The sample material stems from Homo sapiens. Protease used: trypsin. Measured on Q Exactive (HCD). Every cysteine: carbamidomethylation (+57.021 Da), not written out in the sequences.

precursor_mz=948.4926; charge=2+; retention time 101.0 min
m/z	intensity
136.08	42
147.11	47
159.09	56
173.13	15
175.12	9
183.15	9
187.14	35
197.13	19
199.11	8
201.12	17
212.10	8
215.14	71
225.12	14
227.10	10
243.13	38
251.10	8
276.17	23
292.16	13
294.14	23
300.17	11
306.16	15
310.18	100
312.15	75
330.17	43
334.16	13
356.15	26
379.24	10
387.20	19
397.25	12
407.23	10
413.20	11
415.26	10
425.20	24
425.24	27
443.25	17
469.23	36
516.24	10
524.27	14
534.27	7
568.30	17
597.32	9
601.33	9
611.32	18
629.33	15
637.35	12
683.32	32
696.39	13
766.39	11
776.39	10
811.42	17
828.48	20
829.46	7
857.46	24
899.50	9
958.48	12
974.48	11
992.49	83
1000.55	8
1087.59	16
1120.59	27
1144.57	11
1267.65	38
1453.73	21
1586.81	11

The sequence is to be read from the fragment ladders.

Neutral precursor mass: 1894.971 Da, from m/z 948.4926 at charge 2+.

Start at 19.018 (water plus a proton) and follow the y series from the C-terminus:
y1 147.11: +128.09 = K
y2 310.18: +163.07 = Y
y3 425.20: +115.02 = D
y4 524.27: +99.07 = V
y5 637.35: +113.08 = L/I
y6 766.39: +129.04 = E
y8 992.49: +226.10 = possibly E + P (order not shown)
y9 1120.59: +128.10 = K
y10 1267.65: +147.06 = F
y11 1453.73: +186.08 = W
Subtract the last y ion from the whole peptide (MH+): 442.25 = a gap (residues unknown)

In the b series, reading runs from the N-terminus and begins at a proton (1.007):
b2 243.13: +242.12 = possibly E + L/I, or K + N (order not shown)
b3 330.17: +87.04 = S
b4 443.25: +113.08 = L/I
b5 629.33: +186.08 = W
b6 776.39: +147.06 = F
b? 1586.81: +810.42 = a gap (residues unknown)
What remains between the final b ion and the whole peptide (MH+, less water)? 291.16 = possibly K + Y (order not shown)

Together the steps give [242.12]SLWFK[226.10]ELVDYK, with each open stretch written as its mass. Each L may be isoleucine.

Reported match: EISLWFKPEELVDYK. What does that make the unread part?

242.12: EI, 242.127 by calculation
226.10: PE, 226.095 by calculation
The peptide's calculated mass is 1894.972 Da.

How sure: 99%
Peak labels:
147.11: y1
310.18: y2
425.20: y3
524.27: y4
637.35: y5
766.39: y6
992.49: y8
1120.59: y9
1267.65: y10
1453.73: y11
243.13: b2
330.17: b3
443.25: b4
629.33: b5
776.39: b6
1586.81: b13
292.16: y2-H2O
974.48: y8-H2O
225.12: b2-H2O
312.15: b3-H2O
425.24: b4-H2O
611.32: b5-H2O
215.14: a2
415.26: a4
601.33: a5
173.13: int. IS-CO
199.11: int. PE-CO
201.12: int. IS
227.10: int. PE
276.17: int. FK
300.17: int. LW
306.16: int. WF-CO
334.16: int. WF
356.15: int. PEE
387.20: int. SLW
469.23: int. PEEL
534.27: int. SLWF
568.30: int. PEELV
683.32: int. PEELVD
136.08: Y immonium
159.09: W immonium